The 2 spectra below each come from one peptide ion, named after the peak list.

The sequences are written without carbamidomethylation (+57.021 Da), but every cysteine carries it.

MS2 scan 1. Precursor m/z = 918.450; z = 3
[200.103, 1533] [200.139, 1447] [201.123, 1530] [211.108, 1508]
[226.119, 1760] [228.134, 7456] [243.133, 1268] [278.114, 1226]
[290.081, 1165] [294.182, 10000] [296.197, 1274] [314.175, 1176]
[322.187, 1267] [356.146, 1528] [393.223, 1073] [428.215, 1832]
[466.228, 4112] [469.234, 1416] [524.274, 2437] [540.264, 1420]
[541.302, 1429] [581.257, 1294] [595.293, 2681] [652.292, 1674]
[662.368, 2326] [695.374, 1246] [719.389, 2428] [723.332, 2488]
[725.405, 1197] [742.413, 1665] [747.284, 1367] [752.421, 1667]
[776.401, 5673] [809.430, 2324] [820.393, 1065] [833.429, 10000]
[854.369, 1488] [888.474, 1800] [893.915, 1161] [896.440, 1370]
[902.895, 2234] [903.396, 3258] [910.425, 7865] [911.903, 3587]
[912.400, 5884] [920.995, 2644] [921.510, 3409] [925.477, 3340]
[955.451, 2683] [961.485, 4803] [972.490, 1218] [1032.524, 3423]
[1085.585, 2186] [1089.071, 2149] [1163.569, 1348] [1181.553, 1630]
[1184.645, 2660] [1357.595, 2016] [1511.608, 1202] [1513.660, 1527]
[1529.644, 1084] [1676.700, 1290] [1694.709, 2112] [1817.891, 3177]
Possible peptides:
1. RPNGDIVGYLVTCEM(+15.99)AQGGGPATAFR	90%
Organism: Homo sapiens; Measured neutral mass: 2752.328 Da
Marked peaks: 226.119: int. GPA | 322.187: y2 | 393.223: y3 | 662.368: y6 | 719.389: y7 | 776.401: y8 | 809.430: b8 | 833.429: y9 | 955.451: b9-17 | 961.485: y10 | 972.490: b9 | 1032.524: y11 | 1085.585: b10 | 1184.645: b11

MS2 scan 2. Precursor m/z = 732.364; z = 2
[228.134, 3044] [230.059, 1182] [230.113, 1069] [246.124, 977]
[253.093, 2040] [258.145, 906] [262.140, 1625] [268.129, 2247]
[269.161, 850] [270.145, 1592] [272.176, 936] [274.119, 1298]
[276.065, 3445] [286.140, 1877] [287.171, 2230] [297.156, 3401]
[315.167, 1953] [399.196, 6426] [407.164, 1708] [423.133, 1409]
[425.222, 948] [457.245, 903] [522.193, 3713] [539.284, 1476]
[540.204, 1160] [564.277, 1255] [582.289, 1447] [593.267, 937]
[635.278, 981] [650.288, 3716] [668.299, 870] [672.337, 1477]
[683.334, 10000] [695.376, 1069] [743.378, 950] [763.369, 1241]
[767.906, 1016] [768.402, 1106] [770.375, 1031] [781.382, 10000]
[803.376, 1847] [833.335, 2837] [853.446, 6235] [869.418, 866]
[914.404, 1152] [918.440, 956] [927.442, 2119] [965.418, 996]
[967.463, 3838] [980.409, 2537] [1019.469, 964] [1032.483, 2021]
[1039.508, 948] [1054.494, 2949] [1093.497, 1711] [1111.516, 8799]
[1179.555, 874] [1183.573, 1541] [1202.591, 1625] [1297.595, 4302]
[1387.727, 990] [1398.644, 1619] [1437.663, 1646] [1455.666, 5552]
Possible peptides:
1. QVYYGGIEHEIR	90%
Organism: Homo sapiens; Measured neutral mass: 1462.713 Da
Marked peaks: 228.134: b2 | 593.267: b5-18 | 650.288: b6-18 | 668.299: b6 | 763.369: b7-18 | 781.382: b7 | 853.446: y7

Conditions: The sample was sourced from Homo sapiens. The study asks how the secreted protein CRISP3 affects prostate cancer cells. PC3 cells were treated with purified human recombinant CRISP3 or vehicle control for 4 hours, and whole-cell proteomes were measured by data-independent acquisition. The protease used was trypsin. Tandem mass spectra were obtained on Q Exactive Plus.